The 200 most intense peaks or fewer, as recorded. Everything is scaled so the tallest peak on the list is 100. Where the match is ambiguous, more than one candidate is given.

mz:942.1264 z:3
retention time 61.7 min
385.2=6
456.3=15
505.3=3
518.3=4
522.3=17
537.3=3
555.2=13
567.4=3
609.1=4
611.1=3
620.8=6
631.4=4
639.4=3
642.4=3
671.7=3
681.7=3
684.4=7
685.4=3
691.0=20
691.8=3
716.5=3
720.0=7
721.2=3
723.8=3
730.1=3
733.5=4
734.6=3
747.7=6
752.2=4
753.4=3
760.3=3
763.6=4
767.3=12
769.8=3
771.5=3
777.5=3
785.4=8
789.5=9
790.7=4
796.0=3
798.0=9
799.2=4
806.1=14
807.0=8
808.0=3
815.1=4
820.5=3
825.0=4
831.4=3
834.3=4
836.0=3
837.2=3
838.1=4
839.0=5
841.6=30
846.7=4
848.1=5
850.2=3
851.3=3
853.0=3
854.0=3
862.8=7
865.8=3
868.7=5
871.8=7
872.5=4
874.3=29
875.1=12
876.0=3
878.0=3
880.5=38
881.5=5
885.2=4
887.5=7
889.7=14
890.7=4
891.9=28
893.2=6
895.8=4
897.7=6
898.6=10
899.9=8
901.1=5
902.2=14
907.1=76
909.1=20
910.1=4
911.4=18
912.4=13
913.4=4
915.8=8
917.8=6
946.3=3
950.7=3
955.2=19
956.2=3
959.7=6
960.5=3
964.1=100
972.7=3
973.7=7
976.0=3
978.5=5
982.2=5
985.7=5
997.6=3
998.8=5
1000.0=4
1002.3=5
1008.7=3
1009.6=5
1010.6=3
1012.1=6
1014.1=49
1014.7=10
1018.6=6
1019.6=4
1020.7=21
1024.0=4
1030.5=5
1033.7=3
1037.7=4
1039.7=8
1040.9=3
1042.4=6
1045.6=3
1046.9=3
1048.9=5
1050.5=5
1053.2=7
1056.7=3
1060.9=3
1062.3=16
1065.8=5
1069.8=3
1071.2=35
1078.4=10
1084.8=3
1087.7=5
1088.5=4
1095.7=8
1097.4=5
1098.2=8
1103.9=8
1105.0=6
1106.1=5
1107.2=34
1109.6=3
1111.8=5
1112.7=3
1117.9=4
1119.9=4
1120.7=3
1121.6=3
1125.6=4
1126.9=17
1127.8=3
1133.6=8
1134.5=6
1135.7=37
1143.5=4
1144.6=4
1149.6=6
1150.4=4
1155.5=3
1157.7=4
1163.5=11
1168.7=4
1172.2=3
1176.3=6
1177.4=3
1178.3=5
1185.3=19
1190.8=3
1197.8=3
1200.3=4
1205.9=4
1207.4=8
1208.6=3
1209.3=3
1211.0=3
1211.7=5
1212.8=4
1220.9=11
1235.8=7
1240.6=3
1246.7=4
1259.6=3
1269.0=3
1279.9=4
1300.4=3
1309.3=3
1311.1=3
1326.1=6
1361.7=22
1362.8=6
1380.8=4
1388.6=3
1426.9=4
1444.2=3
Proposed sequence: (fo)-NLEAVETLGSTSTIC(cam)SDKTGTLTQNR (90%)
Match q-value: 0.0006
Peak annotations: 385.2 -> b3; 456.3 -> b4; 518.3 -> y4; 555.2 -> b5; 631.4 -> y5; 691.0 -> y12^2+; 767.3 -> b7-H2O; 785.4 -> b7; 789.5 -> y7; 798.0 -> y14^2+; 841.6 -> y15^2+; 880.5 -> b8-H2O; 891.9 -> y16^2+; 898.6 -> b8; 964.1 -> y18^2+; 1020.7 -> y19^2+; 1071.2 -> y20^2+; 1133.6 -> y10; 1134.5 -> y10 M+1; 1135.7 -> y21^2+; 1143.5 -> b11; 1144.6 -> b11 M+1; 1185.3 -> y22^2+; 1220.9 -> y23^2+

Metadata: Species in the dataset: Mus musculus and Rattus norvegicus. The peptides result from digestion with trypsin. Fragment masses are of low resolution, good to about 0.5 m/z.